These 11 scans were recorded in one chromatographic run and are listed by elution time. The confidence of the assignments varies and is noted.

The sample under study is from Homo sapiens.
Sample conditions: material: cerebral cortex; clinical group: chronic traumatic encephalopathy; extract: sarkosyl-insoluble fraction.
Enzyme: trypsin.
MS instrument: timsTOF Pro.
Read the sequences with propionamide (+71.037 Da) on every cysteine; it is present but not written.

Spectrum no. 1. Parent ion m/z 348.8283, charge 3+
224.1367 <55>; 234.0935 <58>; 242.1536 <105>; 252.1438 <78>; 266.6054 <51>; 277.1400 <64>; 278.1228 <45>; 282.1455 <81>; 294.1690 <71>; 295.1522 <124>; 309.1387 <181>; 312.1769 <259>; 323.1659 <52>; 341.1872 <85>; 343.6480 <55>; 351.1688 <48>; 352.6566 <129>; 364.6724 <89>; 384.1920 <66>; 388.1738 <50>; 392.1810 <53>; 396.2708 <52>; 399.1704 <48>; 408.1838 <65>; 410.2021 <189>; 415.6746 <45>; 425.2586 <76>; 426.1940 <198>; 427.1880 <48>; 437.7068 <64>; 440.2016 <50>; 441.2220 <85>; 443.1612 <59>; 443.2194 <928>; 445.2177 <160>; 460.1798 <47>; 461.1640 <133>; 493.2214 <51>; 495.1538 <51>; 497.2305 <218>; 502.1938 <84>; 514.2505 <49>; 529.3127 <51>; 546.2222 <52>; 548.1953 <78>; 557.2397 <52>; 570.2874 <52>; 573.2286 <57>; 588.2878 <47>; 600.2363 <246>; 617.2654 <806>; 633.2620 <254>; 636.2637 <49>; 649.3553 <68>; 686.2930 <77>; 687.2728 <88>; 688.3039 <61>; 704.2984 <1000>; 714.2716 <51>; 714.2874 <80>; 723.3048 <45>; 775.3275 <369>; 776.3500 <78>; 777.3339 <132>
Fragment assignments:
m/z 312.1769: y2 +HR
m/z 443.2194: y3 +M
m/z 617.2654: y4 +C
m/z 309.1387: y4^2
m/z 704.2984: y5 +S
m/z 352.6566: y5^2
m/z 775.3275: y6 +A
m/z 388.1738: y6^2
m/z 437.7068: y7^2 +V
m/z 341.1872: b4
m/z 294.1690: y2-H2O
m/z 295.1522: y2-NH3
m/z 426.1940: y3-NH3
m/z 600.2363: y4-NH3
m/z 686.2930: y5-H2O
m/z 687.2728: y5-NH3
m/z 343.6480: y5-H2O^2
m/z 323.1659: b4-H2O
m/z 410.2021: b5-H2O
m/z 242.1536: a3
Match: ST(-h2o)VASCMHR
Estimated probability: 50%
Lower-ranked matches: S(-h2o)TVASCMHR, probability 35%

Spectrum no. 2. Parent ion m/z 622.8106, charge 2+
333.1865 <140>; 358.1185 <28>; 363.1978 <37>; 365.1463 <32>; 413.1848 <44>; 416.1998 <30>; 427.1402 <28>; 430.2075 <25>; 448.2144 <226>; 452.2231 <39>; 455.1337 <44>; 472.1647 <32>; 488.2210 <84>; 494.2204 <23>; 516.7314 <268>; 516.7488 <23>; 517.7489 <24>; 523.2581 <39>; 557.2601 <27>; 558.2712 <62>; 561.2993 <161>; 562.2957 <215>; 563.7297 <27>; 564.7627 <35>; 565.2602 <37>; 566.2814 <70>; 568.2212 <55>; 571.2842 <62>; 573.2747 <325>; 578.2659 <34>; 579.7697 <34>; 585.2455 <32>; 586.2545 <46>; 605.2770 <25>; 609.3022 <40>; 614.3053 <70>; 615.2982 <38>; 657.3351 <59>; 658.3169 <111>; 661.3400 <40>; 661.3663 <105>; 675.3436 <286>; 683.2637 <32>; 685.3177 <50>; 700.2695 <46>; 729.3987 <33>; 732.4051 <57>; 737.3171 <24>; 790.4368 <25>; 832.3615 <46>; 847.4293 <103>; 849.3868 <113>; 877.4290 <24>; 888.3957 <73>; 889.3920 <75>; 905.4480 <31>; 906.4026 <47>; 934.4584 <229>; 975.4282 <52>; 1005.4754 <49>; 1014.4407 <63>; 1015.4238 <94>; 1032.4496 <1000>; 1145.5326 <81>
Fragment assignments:
m/z 333.1865: y3 +SAR
m/z 448.2144: y4 +D
m/z 561.2993: y5 +L
m/z 675.3436: y6 +N
m/z 849.3868: y7 +C
m/z 906.4026: y8 +G
m/z 975.4282: y9 +S(-h2o)
m/z 488.2210: y9^2
m/z 1032.4496: y10 +G
m/z 516.7314: y10^2
m/z 1145.5326: y11 +I
m/z 573.2747: y11^2
m/z 430.2075: y4-H2O
m/z 657.3351: y6-H2O
m/z 658.3169: y6-NH3
m/z 832.3615: y7-NH3
m/z 888.3957: y8-H2O
m/z 889.3920: y8-NH3
m/z 1014.4407: y10-H2O
m/z 1015.4238: y10-NH3
m/z 564.7627: y11-NH3^2
m/z 358.1185: int(GS(-h2o)GC)
m/z 565.2602: y11-NH3^2 M+1
Match: VIGS(-h2o)GCNLDSAR
Estimated probability: 90%
Elemental formula: C50H85N17O18S; Mass error: +7.0 ppm; Backbone bonds with an ion: 9 of 11

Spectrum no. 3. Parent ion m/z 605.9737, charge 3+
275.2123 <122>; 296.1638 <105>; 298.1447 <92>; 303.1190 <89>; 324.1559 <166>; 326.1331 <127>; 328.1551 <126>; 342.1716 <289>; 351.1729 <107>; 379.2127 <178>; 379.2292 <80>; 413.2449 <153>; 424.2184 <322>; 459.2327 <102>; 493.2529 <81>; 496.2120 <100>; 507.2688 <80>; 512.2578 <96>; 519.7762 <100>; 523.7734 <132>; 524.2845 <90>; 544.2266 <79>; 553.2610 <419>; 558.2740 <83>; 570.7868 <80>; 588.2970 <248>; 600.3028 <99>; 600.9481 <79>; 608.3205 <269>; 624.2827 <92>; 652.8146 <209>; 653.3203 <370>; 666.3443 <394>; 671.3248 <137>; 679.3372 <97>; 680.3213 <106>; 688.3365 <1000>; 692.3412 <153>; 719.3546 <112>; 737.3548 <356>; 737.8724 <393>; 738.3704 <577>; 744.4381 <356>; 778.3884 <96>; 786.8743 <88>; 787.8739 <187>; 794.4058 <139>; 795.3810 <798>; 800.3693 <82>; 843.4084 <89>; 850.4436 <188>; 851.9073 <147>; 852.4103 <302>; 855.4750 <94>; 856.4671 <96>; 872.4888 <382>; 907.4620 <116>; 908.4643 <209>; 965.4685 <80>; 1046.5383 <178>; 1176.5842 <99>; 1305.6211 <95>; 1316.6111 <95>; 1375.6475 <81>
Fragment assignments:
m/z 424.2184: y3 +YNK
m/z 553.2610: y4 +E
m/z 666.3443: y5 +L
m/z 794.4058: y6 +Q
m/z 965.4685: y8 +GN
m/z 379.2127: b3 +LQH
m/z 507.2688: b4 +Q
m/z 608.3205: b5 +T
m/z 737.3548: b6 +E
m/z 850.4436: b7 +L
m/z 907.4620: b8 +G
m/z 778.3884: y13-H2O^2
m/z 719.3546: b6-H2O
m/z 496.2120: int(HQTE)
m/z 908.4643: b8 M+1
Match: LQHQTELGNQLEYNK with an M+1 precursor
Estimated probability: 85%
Elemental formula: C78H123N23O27; Backbone bonds with an ion: 10 of 14

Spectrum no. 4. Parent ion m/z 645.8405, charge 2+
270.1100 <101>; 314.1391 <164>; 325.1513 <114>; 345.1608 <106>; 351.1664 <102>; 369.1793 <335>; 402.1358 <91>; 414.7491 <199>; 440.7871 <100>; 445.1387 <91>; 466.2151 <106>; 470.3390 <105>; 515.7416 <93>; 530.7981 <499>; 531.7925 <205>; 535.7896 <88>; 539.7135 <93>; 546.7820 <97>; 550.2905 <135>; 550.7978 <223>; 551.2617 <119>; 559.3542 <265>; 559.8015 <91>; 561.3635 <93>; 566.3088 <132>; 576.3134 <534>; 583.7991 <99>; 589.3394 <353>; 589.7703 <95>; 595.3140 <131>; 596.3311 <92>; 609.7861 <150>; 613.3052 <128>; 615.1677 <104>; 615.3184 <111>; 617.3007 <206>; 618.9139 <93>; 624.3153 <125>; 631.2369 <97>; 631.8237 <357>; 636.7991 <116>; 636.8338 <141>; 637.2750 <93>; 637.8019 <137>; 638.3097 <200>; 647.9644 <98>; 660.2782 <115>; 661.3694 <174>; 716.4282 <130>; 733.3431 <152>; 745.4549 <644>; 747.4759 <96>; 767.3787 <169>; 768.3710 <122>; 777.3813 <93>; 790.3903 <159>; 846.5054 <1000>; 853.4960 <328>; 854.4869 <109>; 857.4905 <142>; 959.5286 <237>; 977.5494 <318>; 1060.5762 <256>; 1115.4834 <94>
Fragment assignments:
m/z 559.3542: y5
m/z 745.4549: y7 +VS
m/z 846.5054: y8 +T
m/z 977.5494: y9 +M
m/z 1060.5762: y10 +T(-h2o)
m/z 530.7981: y10^2
m/z 595.3140: y11^2 +E
m/z 314.1391: b3 +TET(-h2o)
m/z 414.7491: y8-H2O^2
m/z 959.5286: y9-H2O
m/z 636.8338: parent-H2O^2
Match: TET(-h2o)MTVSSLAIR
Estimated probability: 80%

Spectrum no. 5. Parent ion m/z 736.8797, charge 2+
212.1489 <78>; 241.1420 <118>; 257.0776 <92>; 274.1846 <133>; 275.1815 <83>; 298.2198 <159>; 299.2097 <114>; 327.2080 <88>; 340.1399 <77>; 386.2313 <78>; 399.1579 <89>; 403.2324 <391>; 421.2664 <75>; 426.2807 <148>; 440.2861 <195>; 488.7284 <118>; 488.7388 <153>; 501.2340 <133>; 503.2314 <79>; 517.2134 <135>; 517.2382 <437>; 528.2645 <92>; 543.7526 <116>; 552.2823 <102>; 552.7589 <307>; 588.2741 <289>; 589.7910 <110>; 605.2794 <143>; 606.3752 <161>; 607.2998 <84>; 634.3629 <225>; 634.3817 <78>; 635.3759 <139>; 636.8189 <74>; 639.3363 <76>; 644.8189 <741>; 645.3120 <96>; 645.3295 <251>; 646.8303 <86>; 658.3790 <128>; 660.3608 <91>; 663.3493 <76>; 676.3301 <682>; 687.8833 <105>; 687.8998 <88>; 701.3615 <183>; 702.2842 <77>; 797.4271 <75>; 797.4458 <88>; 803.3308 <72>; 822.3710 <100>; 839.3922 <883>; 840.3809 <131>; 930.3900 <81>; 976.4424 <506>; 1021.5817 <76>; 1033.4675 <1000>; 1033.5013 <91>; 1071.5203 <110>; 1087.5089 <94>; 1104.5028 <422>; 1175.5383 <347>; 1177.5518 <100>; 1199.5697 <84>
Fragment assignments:
m/z 274.1846: y2 +VR
m/z 403.2324: y3 +E
m/z 605.2794: y5 +SD
m/z 676.3301: y6 +A
m/z 839.3922: y7 +Y
m/z 976.4424: y8 +H
m/z 488.7284: y8^2
m/z 1033.4675: y9 +G
m/z 517.2382: y9^2
m/z 1104.5028: y10 +A
m/z 552.7589: y10^2
m/z 1175.5383: y11 +A
m/z 588.2741: y11^2
m/z 644.8189: y12^2 +L
m/z 701.3615: y13^2 +L
m/z 440.2861: b5
m/z 634.3629: b7 +GH
m/z 797.4271: b8 +Y
m/z 1199.5697: b12
m/z 501.2340: y4-NH3
m/z 822.3710: y7-NH3
m/z 543.7526: y10-H2O^2
m/z 606.3752: a7
Match: ALLAAGHYASDEVR
Estimated probability: 99%
Elemental formula: C64H101N19O21; Mass error: +2.0 ppm; Backbone bonds with an ion: 11 of 13

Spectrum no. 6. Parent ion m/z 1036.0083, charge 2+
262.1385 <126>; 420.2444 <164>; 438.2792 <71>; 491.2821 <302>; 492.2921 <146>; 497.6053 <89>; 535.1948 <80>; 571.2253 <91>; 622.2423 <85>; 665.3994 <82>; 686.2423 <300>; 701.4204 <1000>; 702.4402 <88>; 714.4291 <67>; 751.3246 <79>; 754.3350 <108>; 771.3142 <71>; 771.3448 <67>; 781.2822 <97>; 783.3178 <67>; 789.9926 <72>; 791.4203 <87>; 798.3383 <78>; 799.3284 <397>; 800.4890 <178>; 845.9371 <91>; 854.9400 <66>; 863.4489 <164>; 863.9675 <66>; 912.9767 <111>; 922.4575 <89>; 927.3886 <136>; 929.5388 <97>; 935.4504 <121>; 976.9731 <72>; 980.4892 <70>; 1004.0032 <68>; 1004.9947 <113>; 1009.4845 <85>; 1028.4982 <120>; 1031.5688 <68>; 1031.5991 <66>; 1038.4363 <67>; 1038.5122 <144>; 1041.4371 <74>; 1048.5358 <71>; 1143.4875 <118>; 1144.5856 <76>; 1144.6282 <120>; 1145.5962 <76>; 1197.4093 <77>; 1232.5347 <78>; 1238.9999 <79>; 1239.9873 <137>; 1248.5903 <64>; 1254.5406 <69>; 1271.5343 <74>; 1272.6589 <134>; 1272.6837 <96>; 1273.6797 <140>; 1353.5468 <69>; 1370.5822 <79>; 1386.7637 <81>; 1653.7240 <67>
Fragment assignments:
m/z 420.2444: y4
m/z 491.2821: y5 +A
m/z 701.4204: y7 +PI
m/z 800.4890: y8 +V
m/z 929.5388: y9 +E
m/z 1144.6282: y11 +NT
m/z 1272.6837: y12 +Q
m/z 863.4489: y16^2
m/z 571.2253: b5
m/z 686.2423: b6 +D
m/z 799.3284: b7 +L
m/z 927.3886: b8 +Q
m/z 1041.4371: b9 +N
m/z 1271.5343: b11 +TE
m/z 1370.5822: b12 +V
m/z 854.9400: y16-NH3^2
m/z 1353.5468: b12-NH3
m/z 1273.6797: y12 M+1
Match: (fo)-AMDPQDLQNTEVPIATTAK
Estimated probability: 90%
Elemental formula: C87H143N23O33S; Mass error: +3.9 ppm; Backbone bonds with an ion: 11 of 18

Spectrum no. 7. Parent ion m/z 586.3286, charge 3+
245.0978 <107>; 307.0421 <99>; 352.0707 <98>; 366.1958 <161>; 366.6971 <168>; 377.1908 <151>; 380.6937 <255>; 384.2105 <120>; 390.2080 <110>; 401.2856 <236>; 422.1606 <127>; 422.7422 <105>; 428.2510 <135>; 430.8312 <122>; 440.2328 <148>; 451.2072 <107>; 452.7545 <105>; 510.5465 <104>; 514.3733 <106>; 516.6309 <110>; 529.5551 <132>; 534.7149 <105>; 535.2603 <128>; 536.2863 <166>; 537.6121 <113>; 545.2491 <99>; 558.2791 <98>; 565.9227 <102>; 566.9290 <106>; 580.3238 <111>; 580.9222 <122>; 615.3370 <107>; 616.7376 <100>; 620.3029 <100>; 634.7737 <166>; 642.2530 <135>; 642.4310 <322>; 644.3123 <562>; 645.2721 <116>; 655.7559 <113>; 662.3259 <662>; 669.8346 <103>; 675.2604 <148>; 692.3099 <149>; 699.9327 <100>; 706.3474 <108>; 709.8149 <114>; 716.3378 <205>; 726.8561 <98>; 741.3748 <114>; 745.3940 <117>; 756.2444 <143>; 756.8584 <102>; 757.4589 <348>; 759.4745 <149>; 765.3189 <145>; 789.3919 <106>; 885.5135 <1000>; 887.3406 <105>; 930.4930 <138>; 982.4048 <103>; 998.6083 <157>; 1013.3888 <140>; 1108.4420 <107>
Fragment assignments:
m/z 401.2856: y3 +LLR
m/z 514.3733: y4 +I
m/z 642.4310: y5 +Q
m/z 757.4589: y6 +D
m/z 885.5135: y8 +GA
m/z 998.6083: y9 +L
m/z 662.3259: b7
m/z 558.2791: b12^2
m/z 545.2491: b6-H2O
m/z 644.3123: b7-H2O
m/z 741.3748: b8-H2O
m/z 580.3238: parent-H2O^3
m/z 377.1908: int(HGT(-h2o)V)
Match: LDGHGT(-h2o)VPLGADQILLR
Estimated probability: 25%
Lower-ranked matches: LD(-h2o)GHGTVPLGADQILLR, probability 15%

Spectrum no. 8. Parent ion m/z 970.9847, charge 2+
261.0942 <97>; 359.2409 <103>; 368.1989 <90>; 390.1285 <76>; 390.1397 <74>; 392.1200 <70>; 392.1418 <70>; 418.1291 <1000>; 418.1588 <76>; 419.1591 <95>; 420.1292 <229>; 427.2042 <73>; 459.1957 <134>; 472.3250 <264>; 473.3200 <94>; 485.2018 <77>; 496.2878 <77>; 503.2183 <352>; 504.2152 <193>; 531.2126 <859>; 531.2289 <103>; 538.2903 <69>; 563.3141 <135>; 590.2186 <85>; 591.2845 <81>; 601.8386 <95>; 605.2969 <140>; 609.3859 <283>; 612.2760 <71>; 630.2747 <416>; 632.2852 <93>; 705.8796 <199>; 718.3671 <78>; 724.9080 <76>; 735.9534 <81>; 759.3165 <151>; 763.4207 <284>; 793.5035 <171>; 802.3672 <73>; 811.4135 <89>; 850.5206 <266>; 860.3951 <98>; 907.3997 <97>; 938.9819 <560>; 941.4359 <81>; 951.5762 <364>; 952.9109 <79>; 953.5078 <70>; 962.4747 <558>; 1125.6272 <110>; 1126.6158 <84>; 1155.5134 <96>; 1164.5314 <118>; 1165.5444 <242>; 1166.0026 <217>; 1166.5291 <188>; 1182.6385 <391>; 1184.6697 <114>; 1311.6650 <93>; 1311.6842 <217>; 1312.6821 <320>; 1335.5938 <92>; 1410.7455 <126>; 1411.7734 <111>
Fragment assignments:
m/z 359.2409: y3 +LAR
m/z 472.3250: y4 +I
m/z 609.3859: y5 +H
m/z 793.5035: y7 +AL
m/z 850.5206: y8 +G
m/z 951.5762: y9 +T
m/z 1125.6272: y10 +C
m/z 563.3141: y10^2
m/z 1182.6385: y11 +G
m/z 1311.6842: y12 +E
m/z 1410.7455: y13 +V
m/z 705.8796: y13^2
m/z 418.1291: b3 +(fo)-MEE
m/z 531.2126: b4 +I
m/z 630.2747: b5 +V
m/z 759.3165: b6 +E
m/z 612.2760: b5-H2O
m/z 261.0942: a2
m/z 390.1285: a3
m/z 503.2183: a4
m/z 962.4747: parent-NH3^2
m/z 1312.6821: y12 M+1
Match: (fo)-MEEIVEGCTGALHILAR
Estimated probability: 85%
Elemental formula: C82H137N23O27S2; Mass error: +2.7 ppm; Backbone bonds with an ion: 11 of 16

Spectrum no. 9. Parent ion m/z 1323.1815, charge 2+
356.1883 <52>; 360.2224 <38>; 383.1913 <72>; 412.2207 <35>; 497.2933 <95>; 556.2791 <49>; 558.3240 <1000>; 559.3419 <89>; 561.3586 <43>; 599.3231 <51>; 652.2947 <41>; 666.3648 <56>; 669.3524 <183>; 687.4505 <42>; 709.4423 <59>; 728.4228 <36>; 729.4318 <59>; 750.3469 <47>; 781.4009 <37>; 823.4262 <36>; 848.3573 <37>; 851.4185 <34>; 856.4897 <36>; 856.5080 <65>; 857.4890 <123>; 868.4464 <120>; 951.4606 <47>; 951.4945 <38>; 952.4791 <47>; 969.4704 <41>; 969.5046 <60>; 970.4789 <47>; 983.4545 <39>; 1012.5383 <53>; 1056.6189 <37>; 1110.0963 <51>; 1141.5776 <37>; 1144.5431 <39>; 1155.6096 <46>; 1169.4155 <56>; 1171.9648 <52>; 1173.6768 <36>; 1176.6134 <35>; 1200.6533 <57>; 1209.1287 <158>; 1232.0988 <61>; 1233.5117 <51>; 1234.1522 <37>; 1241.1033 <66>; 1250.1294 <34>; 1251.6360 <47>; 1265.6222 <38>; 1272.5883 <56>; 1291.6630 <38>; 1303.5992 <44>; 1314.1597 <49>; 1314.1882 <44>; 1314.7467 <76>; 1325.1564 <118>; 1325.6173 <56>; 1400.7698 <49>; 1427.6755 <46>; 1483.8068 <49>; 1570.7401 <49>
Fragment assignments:
m/z 360.2224: y3 +NVK
m/z 558.3240: y5 +PT
m/z 728.4228: y7 +GL
m/z 856.4897: y8 +Q
m/z 1056.6189: y10 +SI
m/z 1200.6533: y12 +GS
m/z 1400.7698: y14 +SL
m/z 556.2791: b5
m/z 669.3524: b6 +L
m/z 868.4464: b8 +QA
m/z 969.5046: b9 +T
m/z 1483.8068: y15-H2O
m/z 851.4185: b8-NH3
m/z 951.4945: b9-H2O
m/z 952.4791: b9-NH3
m/z 1427.6755: b13-NH3
m/z 1570.7401: b15-H2O
m/z 1314.1597: parent-NH3^2
m/z 412.2207: int(PTNV)
m/z 729.4318: y7 M+1
m/z 857.4890: y8 M+1
Match: DIAQQLQATCTSLGSSIQGLPTNVK with an M+1 precursor
Estimated probability: 60%
Lower-ranked matches: DIAQQLQ(deam)ATCTSLGSSIQGLPTNVK, probability 20%

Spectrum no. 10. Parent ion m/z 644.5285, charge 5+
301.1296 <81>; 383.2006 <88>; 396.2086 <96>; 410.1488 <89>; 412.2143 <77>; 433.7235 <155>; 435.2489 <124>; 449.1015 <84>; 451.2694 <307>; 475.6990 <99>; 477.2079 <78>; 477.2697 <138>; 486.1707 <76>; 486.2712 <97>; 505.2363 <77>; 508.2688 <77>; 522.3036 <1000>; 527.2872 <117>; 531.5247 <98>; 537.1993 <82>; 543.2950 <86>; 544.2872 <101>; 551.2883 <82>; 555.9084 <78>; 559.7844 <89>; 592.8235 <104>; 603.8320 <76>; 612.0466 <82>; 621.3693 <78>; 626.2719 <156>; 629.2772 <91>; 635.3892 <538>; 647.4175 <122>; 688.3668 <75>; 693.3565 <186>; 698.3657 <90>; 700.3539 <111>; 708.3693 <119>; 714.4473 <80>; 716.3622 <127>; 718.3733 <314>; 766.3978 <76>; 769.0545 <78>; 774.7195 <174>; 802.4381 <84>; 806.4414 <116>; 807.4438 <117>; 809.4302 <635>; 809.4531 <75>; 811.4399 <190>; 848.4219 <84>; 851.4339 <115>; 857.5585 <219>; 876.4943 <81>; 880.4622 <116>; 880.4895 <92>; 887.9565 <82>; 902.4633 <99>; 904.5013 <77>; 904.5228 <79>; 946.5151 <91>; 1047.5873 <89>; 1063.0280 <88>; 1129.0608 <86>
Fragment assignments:
m/z 451.2694: y3 +YIR
m/z 522.3036: y4 +A
m/z 635.3892: y5 +I
m/z 809.4302: y6 +C
m/z 880.4622: y7 +A
m/z 527.2872: b5
m/z 383.2006: b7^2 +HT
m/z 433.7235: b8^2 +T
m/z 603.8320: b11^2 +ILN
m/z 708.3693: b19^3
m/z 848.4219: b8-H2O
Match: N(deam)SKPVHTTILNPHIHLM(ox)GDESACIAYIR
Estimated probability: 75%
Lower-ranked matches: N(deam)SKPVHTTILNP(ox)HIHLMGDESACIAYIR, probability 5%

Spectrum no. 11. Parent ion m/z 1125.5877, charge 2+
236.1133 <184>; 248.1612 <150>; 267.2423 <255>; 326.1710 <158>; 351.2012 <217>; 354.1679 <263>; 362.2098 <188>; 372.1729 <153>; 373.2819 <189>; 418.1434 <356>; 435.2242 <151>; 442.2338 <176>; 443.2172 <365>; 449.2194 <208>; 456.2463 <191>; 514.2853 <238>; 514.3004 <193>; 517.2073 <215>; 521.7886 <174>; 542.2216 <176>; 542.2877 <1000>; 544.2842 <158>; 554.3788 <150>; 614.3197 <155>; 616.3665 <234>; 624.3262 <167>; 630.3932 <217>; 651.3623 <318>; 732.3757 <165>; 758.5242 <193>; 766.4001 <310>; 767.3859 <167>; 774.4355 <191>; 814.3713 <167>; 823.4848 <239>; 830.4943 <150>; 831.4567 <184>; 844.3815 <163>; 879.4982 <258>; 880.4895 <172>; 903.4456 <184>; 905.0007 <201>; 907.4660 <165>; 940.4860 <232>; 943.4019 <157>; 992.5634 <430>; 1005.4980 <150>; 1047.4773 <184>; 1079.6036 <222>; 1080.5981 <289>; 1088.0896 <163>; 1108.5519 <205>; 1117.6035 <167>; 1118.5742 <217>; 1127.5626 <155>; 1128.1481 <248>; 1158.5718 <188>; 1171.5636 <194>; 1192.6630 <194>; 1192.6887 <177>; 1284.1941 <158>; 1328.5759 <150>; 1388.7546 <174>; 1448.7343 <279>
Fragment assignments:
m/z 373.2819: y3 +LIK
m/z 651.3623: y5 +N(deam)Y
m/z 766.4001: y6 +D
m/z 879.4982: y7 +L
m/z 992.5634: y8 +L
m/z 1079.6036: y9 +S
m/z 1192.6887: y10 +L
m/z 372.1729: b3 +ELE
m/z 443.2172: b4 +A
m/z 542.2877: b5 +V
m/z 844.3815: b7 +CQ
m/z 1171.5636: b10 +DVL
m/z 1388.7546: y12-H2O
m/z 354.1679: b3-H2O
m/z 514.2853: a5
m/z 418.1434: int(CQD)
m/z 456.2463: int(QDVL)
m/z 517.2073: int(VCQD)
m/z 1080.5981: y9 M+1
Match: ELEAVCQDVLSLLDN(deam)YLIK
Estimated probability: 90%
Elemental formula: C100H164N22O34S; Mass error: +4.8 ppm; Backbone bonds with an ion: 11 of 18